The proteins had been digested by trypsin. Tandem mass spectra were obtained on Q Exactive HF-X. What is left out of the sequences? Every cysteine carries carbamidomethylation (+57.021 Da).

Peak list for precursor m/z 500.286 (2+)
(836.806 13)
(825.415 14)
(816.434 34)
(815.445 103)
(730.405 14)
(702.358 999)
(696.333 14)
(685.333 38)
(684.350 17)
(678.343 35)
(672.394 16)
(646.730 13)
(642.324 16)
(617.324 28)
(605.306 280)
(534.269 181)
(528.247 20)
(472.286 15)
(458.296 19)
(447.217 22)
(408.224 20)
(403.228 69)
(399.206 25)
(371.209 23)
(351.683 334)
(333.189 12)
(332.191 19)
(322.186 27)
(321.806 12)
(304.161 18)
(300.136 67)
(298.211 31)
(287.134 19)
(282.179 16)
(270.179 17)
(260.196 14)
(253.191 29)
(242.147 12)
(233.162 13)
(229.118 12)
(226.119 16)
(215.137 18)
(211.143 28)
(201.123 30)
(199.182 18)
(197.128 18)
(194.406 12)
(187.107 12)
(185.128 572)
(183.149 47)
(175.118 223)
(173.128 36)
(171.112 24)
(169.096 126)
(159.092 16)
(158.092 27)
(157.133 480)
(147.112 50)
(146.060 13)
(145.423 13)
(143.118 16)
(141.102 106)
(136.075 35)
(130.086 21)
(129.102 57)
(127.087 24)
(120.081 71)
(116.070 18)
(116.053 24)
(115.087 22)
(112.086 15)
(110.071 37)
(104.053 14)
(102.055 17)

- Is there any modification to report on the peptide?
  Negative.

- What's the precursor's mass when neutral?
  The m/z less the proton mass (1.00728), all multiplied by 2, is 998.557 Da.

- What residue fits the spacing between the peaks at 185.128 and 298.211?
  Subtraction gives 113.083, which matches the residue mass of leucine or isoleucine (L/I) (113.084).

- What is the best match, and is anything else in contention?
  ALLPAMVER
Match confidence: 99%

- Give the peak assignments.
  y1 (175.12) | y2 (304.16) | y3 (403.23) | y4 (534.27) | y5 (605.31) | y6 (702.36) | y6++ (351.68) | y7 (815.45) | y7++ (408.22) | b2 (185.13) | b3 (298.21) | y1-NH3 (158.09) | y2-NH3 (287.13) | y6-H2O (684.35) | y6-NH3 (685.33) | a2 (157.13) | PA-CO internal (141.10) | PA internal (169.10) | LP-CO internal (183.15) | VE-CO internal (201.12) | LP internal (211.14) | VE internal (229.12) | LPA internal (282.18) | PAM internal (300.14) | PAMV internal (399.21) | PAMVE internal (528.25) | immonium E (102.06) | immonium M (104.05) | immonium R-NH3 (112.09)

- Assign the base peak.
  Peak m/z 702.358 -> y6: the last 6 residues (PAMVER), charge 1+.